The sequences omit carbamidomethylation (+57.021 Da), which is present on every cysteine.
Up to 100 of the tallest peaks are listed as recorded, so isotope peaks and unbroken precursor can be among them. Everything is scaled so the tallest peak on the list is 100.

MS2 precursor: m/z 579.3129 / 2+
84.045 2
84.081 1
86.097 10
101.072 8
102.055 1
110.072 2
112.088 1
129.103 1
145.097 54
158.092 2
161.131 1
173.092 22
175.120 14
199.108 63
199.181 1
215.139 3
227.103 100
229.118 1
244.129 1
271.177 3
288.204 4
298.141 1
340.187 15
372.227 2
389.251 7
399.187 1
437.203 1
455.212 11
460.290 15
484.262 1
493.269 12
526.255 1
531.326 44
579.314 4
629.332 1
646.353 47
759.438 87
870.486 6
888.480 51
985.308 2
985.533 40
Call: TAPELDAATLR
Confidence: very high
Modified residues: none
Formula: C49H84N14O18
Calculated monoisotopic mass: 1156.6088 Da
Explained intensity: 96%
Bonds covered: 9 of 10
Labelled peaks: 227.103 -> int. PE, 759.438 -> y7, 199.108 -> int. PE-CO, 145.097 -> a2, 888.480 -> y8, 646.353 -> y6, 531.326 -> y5, 985.533 -> y9, 173.092 -> b2, 460.290 -> y4, 340.187 -> int. PEL, 175.120 -> y1, 493.269 -> y9++, 455.212 -> int. PELD, 86.097 -> Imm-L/I, 389.251 -> y3, 579.314 -> p++, 288.204 -> y2, 215.139 -> int. TL, 271.177 -> y2-NH3, 84.045 -> Imm-E-H2O, 158.092 -> y1-NH3, 372.227 -> y3-NH3, 102.055 -> Imm-E, 526.255 -> int. PELDA, 629.332 -> y6-NH3, 484.262 -> y9-H2O++, 399.187 -> b4, 298.141 -> int. APE, 229.118 -> int. LD, 244.129 -> int. AAT, 112.088 -> Imm-R-NH3

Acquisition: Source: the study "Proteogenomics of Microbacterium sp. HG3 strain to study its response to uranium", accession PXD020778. This one is from Microbacterium sp. The sample: strain: HG3. Digested with trypsin. The data come from Q Exactive HF.